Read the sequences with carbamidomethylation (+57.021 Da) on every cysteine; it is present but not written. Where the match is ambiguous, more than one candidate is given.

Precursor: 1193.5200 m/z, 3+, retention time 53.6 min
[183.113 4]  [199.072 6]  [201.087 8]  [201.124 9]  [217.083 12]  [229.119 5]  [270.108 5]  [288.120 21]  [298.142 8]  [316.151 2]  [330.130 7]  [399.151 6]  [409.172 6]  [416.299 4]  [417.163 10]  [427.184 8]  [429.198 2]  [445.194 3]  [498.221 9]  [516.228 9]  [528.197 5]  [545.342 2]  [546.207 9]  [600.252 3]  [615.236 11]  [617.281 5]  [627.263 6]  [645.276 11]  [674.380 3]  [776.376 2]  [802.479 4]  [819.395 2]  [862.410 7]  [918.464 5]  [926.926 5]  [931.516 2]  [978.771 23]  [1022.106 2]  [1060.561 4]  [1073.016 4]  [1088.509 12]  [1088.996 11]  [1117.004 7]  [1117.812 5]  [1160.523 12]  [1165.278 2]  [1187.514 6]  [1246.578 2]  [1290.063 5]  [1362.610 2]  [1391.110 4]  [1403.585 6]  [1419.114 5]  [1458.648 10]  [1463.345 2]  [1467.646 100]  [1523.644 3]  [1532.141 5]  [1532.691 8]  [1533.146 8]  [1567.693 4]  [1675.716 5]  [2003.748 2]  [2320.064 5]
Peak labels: 416.30 [y3+ +IRK] | 545.34 [y4+ +E] | 674.38 [y5+ +E] | 802.48 [y6+ +K] | 931.52 [y7+ +E] | 1060.56 [y8+ +E] | 862.41 [y14++] | 926.93 [y15++ +E] | 1088.51 [y18++ +PPE] | 1117.00 [y19++ +G] | 2320.06 [y20+ +S] | 1160.52 [y20++] | 1290.06 [y23++ +SGD] | 1419.11 [y27++] | 1467.65 [y28++ +P] | 1532.14 [y29++ +E] | 1567.69 [y30++ +A] | 1675.72 [y32++ +SE] | 229.12 [b2+ +EV] | 316.15 [b3+ +S] | 445.19 [b4+ +E] | 516.23 [b5+ +A] | 645.28 [b6+ +E] | 1458.65 [y28-H2O++] | 1523.64 [y29-NH3++] | 298.14 [b3-H2O+] | 427.18 [b4-H2O+] | 498.22 [b5-H2O+] | 627.26 [b6-H2O+] | 201.12 [a2+] | 617.28 [a6+] | 1187.51 [precursor-H2O+++] | 199.07 [int. SE-H2O] | 201.09 [int. EA] | 217.08 [int. SE] | 270.11 [int. SEA-H2O] | 288.12 [int. SEA] | 330.13 [int. EAE] | 417.16 [int. SEAE]
Ranked matches:
1. EVSEAEPGGGSSGDSGPPEESGQEMMEEKEEIRK (prob. 99%)
Mods: none
Monoisotopic mass: 3577.5308 Da
Matched intensity: 72%
Cleavages seen: 18 of 33
Protein: Eukaryotic peptide chain release factor GTP-binding subunit ERF3B (GSPT2, Q8IYD1)
Protein positions: 155-188
Precursor neutral mass: 3577.538 Da
Order not shown by the fragments: E1-V2, G8-S11, S12-D14, P17-E19, S21-M26, I32-K34

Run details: organism=Homo sapiens. The protein sample was treated with trypsin for digestion. Note that fragmentation was by HCD.